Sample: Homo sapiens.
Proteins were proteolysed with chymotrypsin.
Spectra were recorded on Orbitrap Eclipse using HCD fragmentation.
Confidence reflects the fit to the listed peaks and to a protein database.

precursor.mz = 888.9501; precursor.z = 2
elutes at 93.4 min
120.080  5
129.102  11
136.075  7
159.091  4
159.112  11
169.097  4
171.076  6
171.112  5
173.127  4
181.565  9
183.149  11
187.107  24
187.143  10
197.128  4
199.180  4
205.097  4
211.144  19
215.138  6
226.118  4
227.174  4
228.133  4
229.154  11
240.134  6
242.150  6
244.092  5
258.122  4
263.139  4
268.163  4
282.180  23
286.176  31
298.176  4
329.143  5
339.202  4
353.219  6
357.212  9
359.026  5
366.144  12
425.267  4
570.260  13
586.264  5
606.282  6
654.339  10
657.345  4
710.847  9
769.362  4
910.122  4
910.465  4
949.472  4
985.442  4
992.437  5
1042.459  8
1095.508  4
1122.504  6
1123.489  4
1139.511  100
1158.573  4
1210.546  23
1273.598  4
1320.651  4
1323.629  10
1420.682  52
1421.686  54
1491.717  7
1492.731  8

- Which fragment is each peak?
    120.08 immonium F
  159.11 a2+
  169.10 b2-H2O+
  171.11 internal VA
  183.15 internal PL-CO
  187.11 b2+
  211.14 internal PL
  226.12 internal APG
  268.16 b3-H2O+
  282.18 internal APL
  286.18 b3+
  339.20 b4-H2O+
  353.22 internal APLA
  357.21 b4+
  570.26 y10++
  654.34 y5+
  710.85 y13++
  769.36 y6+
  985.44 y8+
  1042.46 y9+
  1139.51 y10+
  1210.55 y11+
  1323.63 y12+
  1420.68 y13+
  1421.69 y13+ isotope
  1491.72 y14+
  1492.73 y14+ isotope

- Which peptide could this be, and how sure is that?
  1. SVVAPLAPGSEDNFARF, firm, 99%

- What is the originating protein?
  AP-2 complex subunit alpha-2 (AP2A2, O94973), residues 693 to 709.

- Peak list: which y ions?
  y5, y6, y8, y9, y10, y11, y12, y13 and y14.

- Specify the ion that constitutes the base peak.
  The peak at m/z 1139.511 belongs to y10+, i.e. the last 10 residues (PGSEDNFARF), charge 1+.

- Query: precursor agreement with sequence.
  The calculated value is m/z 888.9494, and the resulting error is +0.8 ppm.